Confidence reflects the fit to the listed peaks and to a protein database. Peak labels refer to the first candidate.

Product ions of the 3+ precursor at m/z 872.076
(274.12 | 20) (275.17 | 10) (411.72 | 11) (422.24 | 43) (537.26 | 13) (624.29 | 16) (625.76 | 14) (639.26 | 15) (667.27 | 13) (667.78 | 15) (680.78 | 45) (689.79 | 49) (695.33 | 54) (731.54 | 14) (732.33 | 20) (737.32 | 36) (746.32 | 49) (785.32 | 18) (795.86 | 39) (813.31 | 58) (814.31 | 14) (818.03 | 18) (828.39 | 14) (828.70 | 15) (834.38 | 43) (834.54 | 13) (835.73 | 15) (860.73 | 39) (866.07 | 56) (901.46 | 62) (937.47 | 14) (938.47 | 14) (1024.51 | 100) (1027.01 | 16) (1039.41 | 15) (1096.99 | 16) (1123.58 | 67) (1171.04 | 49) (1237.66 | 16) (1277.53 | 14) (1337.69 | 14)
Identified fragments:
274.12  b2
275.17  y2
422.24  y3
537.26  y4
624.29  y5
639.26  b10++
680.78  b11-H2O++
689.79  b11++
695.33  y6
737.32  b12-H2O++
746.32  b12++
785.32  a6
795.86  b13++
813.31  b6
834.38  y20+++
866.07  precursor-H2O+++
901.46  y15++
937.47  y7
1024.51  y8
1027.01  y17++
1039.41  b8
1096.99  b18++
1123.58  y9
1171.04  y19++
1277.53  b10
1337.69  y11
Top hit: LC[+57.0215]C[+57.0215]QNHPETHTLVSK[+114.0429]ASDFQK
Estimated confidence: 99%
Competing matches: n/a
Calculated mass: 2613.2064 Da
Bonds covered: 15 of 20
Neutral mass: 2613.206 Da

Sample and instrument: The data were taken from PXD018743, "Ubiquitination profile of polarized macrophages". Organism(s): Mus musculus. Experimental condition: material: macrophages; treatment: lipopolysaccharide; extract: K-ε-GG ubiquitin remnant peptide enrichment. The protein sample was treated with trypsin for digestion. Mass spectrometer: Q Exactive. Fragmentation method: HCD.